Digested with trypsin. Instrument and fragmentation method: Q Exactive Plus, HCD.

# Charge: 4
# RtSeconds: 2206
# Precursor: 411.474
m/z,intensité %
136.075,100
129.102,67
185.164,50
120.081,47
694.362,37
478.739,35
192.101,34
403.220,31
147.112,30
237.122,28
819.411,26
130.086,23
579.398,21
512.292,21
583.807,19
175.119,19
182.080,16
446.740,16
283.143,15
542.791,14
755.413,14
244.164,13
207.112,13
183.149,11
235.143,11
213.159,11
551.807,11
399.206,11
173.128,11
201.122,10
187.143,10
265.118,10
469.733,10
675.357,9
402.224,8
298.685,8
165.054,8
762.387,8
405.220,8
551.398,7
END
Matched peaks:
147.112  y1+ +K
762.387  y7+
819.411  y8+ +G
478.739  y9++ +H
583.807  y11++ +PL
213.159  b2+ +IV
129.102  y1-H2O+
130.086  y1-NH3+
755.413  y8-CH4SO+
446.740  y9-CH4SO++
469.733  y9-H2O++
551.807  y11-CH4SO++
185.164  a2+
405.220  internal PLHG
136.075  Y immonium
Rank 1: IVYTPLHGTGGRPM(ox)K
Certainty: 98%
Bonds covered: 6 of 14
Neutral mass: 1641.867 Da